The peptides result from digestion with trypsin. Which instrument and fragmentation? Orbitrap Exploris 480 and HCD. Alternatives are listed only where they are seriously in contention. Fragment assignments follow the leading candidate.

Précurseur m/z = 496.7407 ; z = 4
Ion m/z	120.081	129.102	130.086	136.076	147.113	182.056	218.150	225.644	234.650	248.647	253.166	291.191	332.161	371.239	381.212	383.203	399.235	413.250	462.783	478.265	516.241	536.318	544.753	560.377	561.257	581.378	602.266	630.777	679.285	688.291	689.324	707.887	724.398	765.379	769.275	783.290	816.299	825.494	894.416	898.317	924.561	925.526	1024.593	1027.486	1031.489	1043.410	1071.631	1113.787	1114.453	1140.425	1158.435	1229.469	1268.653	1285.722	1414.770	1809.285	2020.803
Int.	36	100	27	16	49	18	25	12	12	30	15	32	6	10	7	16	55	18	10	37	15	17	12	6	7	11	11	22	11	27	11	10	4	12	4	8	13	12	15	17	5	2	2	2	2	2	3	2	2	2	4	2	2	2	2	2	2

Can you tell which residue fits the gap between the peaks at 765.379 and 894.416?
The gap equals 129.037 and corresponds to glutamate (E), which has a residue mass of 129.043.

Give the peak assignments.
147.11 is y1 | 218.15 is y2 | 381.21 is y3 | 478.27 is y4 | 765.38 is y7 | 894.42 is y8 | 516.24 is y9++ | 544.75 is y10++ | 602.27 is y11++ | 630.78 is y12++ | 688.29 is y13++ | 399.24 is b3 | 248.65 is b4++ | 724.40 is b6 | 689.32 is b13++ | 129.10 is y1-H2O | 130.09 is y1-NH3 | 679.29 is y13-H2O++ | 253.17 is b2-NH3 | 371.24 is a3 | 332.16 is internal PYA | 383.20 is internal REP | 136.08 is imm. Y

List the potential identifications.
LREPLDGDGHESAEPYAK (prob. 0.99)

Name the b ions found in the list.
b3, b4, b6 and b13.

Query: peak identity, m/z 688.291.
The peak at m/z 688.291 comes from y13++, that is, the last 13 residues (DGDGHESAEPYAK), charge 2+.

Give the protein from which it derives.
Ribonuclease H1 (RNASEH1, O60930), residues 99 to 116.

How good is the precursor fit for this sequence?
The m/z calculates to 496.7406, so the error is +0.2 ppm.